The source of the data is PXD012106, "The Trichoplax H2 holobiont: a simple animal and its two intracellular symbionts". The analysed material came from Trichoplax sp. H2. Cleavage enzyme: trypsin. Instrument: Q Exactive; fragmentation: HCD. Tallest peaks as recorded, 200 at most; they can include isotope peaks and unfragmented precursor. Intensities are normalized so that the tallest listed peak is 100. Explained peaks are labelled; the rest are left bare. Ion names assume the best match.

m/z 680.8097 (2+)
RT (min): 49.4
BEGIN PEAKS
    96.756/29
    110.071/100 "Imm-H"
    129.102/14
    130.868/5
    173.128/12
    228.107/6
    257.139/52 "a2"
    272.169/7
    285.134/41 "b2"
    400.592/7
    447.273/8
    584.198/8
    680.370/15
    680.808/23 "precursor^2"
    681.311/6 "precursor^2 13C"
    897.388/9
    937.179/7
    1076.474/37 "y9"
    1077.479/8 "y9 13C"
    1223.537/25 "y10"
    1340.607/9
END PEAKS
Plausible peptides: {"HFNSNQGQSWR": "uncertain, 60%", "anything else": "uncertain, 40%"}
Precursor neutral mass: 1359.605 Da